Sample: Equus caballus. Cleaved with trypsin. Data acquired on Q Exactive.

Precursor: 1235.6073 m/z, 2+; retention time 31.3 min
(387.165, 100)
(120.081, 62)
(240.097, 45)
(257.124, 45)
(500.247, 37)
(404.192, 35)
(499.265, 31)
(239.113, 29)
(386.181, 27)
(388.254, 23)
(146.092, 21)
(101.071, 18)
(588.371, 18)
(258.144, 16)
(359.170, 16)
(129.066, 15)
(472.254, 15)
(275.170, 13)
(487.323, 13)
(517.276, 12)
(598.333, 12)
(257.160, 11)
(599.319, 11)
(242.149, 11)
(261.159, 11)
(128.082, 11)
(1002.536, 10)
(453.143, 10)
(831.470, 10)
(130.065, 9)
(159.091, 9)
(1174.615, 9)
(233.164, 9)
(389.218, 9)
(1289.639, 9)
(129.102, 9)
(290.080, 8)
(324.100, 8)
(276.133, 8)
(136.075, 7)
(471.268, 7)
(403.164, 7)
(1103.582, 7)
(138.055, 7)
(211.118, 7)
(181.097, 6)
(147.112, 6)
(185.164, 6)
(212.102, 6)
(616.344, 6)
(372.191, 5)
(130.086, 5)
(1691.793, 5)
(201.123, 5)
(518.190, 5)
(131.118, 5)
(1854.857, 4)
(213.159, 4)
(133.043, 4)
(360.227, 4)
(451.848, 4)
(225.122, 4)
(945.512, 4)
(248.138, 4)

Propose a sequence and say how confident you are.
1. QQFLVYC[+57.0215]EIDATGNGWTVLQK (0.99)

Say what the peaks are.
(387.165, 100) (b3-NH3)
(120.081, 62) (imm. F)
(240.097, 45) (b2-NH3)
(257.124, 45) (b2)
(500.247, 37) (b4-NH3)
(404.192, 35) (b3)
(499.265, 31) (b4-H2O)
(239.113, 29) (b2-H2O)
(386.181, 27) (b3-H2O)
(388.254, 23) (y3)
(146.092, 21) (?)
(101.071, 18) (a1)
(588.371, 18) (y5)
(258.144, 16) (y2-NH3)
(359.170, 16) (?)
(129.066, 15) (?)
(472.254, 15) (?)
(275.170, 13) (y2)
(487.323, 13) (y4)
(517.276, 12) (b4)
(598.333, 12) (b5-H2O)
(257.160, 11) (y2-H2O)
(599.319, 11) (b5-NH3)
(242.149, 11) (internal-LQ)
(261.159, 11) (internal-FL)
(128.082, 11) (?)
(1002.536, 10) (y9)
(453.143, 10) (internal-YC[+57.0215]E)
(831.470, 10) (y7)
(130.065, 9) (?)
(159.091, 9) (imm. W)
(1174.615, 9) (y11)
(233.164, 9) (internal-FL-CO)
(389.218, 9) (internal-QFL)
(1289.639, 9) (y12)
(129.102, 9) (y1-H2O)
(290.080, 8) (internal-C[+57.0215]E)
(324.100, 8) (internal-YC[+57.0215])
(276.133, 8) (internal-QF)
(136.075, 7) (imm. Y)
(471.268, 7) (?)
(403.164, 7) (internal-C[+57.0215]EI)
(1103.582, 7) (y10)
(138.055, 7) (?)
(211.118, 7) (?)
(181.097, 6) (?)
(147.112, 6) (y1)
(185.164, 6) (internal-LV-CO)
(212.102, 6) (?)
(616.344, 6) (b5)
(372.191, 5) (?)
(130.086, 5) (y1-NH3)
(1691.793, 5) (y15)
(201.123, 5) (internal-TV)
(518.190, 5) (internal-C[+57.0215]EID)
(131.118, 5) (?)
(1854.857, 4) (y16)
(213.159, 4) (internal-LV)
(133.043, 4) (imm. C(cam))
(360.227, 4) (internal-FLV)
(451.848, 4) (?)
(225.122, 4) (?)
(945.512, 4) (y8)
(248.138, 4) (internal-QF-CO)